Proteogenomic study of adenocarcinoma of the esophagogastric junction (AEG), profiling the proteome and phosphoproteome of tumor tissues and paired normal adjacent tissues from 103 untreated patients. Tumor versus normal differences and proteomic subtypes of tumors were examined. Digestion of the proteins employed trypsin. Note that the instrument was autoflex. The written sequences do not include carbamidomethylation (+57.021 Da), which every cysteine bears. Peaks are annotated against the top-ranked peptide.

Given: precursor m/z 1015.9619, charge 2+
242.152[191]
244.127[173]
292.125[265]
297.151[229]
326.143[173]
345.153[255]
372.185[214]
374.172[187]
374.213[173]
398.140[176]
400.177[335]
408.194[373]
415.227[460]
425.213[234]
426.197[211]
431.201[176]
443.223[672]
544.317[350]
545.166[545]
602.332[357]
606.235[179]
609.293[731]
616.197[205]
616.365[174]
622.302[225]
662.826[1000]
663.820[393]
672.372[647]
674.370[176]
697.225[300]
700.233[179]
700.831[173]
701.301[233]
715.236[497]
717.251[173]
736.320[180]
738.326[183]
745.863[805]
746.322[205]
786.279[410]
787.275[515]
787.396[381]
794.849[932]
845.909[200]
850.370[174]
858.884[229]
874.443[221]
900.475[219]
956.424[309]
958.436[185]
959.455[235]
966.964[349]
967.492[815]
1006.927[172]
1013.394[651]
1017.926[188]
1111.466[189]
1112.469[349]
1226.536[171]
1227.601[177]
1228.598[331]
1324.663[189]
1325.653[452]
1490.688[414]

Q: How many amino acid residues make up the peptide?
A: The peptide is 20 residues long.

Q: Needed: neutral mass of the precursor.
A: 2029.909 Da, found by subtracting 1.00728 from the m/z and multiplying the difference by 2.

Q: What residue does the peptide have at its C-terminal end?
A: Arginine [R].

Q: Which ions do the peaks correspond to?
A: {"662.826": "y13++", "794.849": "y15++", "745.863": "y15-H3PO4++", "609.293": "b7-H3PO4", "443.223": "b5", "672.372": "y7", "415.227": "a5", "787.396": "y8", "544.317": "y5", "966.964": "prec-H3PO4++", "425.213": "b5-H2O", "297.151": "b4-H2O", "858.884": "y16++", "900.475": "y9", "426.197": "b5-NH3", "746.322": "y14++", "1324.663": "y13", "1227.601": "y12", "850.370": "y16-NH3++", "244.127": "b3", "374.213": "y3"}

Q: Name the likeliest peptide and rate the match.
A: VGSAQPS[+79.9663]PPDDLDAGGLAQR
Confidence: firm, 99%

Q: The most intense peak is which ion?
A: Assignment for m/z 662.826: y13++, i.e. the last 13 residues (PPDDLDAGGLAQR), charge 2+.

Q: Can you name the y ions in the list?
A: y3, y5, y7, y8, y9, y12, y13, y14, y15 and y16.

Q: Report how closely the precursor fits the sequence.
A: By calculation the m/z is 1015.9626, which means an error of -0.7 ppm.